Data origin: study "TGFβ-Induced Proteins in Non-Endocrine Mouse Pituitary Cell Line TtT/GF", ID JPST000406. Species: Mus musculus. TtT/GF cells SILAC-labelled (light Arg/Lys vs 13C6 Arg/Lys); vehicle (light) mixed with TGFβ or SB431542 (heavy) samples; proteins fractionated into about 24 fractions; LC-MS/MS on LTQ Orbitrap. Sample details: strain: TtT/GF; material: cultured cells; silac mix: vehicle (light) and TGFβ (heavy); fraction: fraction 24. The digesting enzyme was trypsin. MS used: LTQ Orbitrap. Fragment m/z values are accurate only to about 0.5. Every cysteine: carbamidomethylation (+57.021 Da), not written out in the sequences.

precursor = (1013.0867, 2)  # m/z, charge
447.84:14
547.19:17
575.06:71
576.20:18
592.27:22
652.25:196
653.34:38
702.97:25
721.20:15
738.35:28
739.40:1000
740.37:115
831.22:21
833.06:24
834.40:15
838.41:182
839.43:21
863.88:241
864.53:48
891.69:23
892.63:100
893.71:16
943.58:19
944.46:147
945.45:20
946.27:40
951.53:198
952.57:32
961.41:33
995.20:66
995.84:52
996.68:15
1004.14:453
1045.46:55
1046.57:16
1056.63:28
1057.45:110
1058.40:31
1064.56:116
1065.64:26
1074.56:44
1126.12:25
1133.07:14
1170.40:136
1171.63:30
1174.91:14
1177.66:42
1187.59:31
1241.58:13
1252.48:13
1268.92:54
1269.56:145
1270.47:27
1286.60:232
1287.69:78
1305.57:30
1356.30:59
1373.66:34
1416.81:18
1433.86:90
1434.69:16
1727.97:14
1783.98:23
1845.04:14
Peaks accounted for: 652.25: y6 | 739.40: y7 | 838.41: y8 | 951.53: y9 | 1064.56: y10 | 1177.66: y11 | 1305.57: y12 | 1433.86: y13 | 863.88: y16(2+) | 1783.98: y17 | 892.63: y17(2+) | 592.27: b6 | 961.41: b9 | 1074.56: b10 | 1187.59: b11 | 1286.60: b12 | 1373.66: b13 | 1845.04: b18 | 944.46: b9-NH3 | 1056.63: b10-H2O | 1057.45: b10-NH3 | 1004.14: precursor-H2O(2+) | 740.37: y7 isotope | 839.43: y8 isotope | 945.45: b9-NH3 isotope | 952.57: y9 isotope | 1058.40: b10-NH3 isotope | 1065.64: y10 isotope | 1434.69: y13 isotope
Putative peptide: QLGPPVQQIILVSPMGVSR[+6.0201] 99%
Elemental formula: C84[13C]6H155N25O25S | Precursor mass error: +2.0 ppm | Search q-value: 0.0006 | Organism: Mus musculus | Order taken from the database: Q1-L2, P4-V6, P14-S18